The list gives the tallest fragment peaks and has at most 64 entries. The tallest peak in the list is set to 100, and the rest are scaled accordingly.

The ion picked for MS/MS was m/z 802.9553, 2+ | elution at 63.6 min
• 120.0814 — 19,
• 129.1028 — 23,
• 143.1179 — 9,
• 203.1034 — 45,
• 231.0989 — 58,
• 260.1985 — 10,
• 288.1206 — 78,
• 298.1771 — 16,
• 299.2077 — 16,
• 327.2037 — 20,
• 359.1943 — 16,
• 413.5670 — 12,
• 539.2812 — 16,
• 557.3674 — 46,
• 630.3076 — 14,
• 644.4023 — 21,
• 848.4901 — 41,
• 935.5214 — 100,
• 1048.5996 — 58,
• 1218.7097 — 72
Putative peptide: TEGVGLISGFSPSILK
Assignment confidence: 99%
Modifications: none
Chemical formula: C73H121N17O23
Precursor mass error: +8.7 ppm
Explained intensity: 90%
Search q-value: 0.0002
Protein's organism: Dictyostelium discoideum
Measured neutral mass: 1603.896 Da
Order not shown by the fragments: T1-E2, G5-L6, G9-F10, P12-I14, L15-K16
Interpreted peaks: 120.0814 = immonium F, 129.1028 = y1-H2O+, 203.1034 = a2+, 231.0989 = b2+, 260.1985 = y2+, 288.1206 = b3+, 298.1771 = int. PSI, 327.2037 = int. GVGL, 539.2812 = b6-H2O+, 557.3674 = y5+, 644.4023 = y6+, 848.4901 = y8+, 935.5214 = y9+, 1048.5996 = y10+, 1218.7097 = y12+

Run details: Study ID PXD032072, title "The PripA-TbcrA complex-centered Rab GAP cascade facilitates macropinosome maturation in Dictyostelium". The specimen is from Dictyostelium discoideum. Digestion: trypsin. Tandem mass spectra were obtained on Q Exactive by means of HCD fragmentation.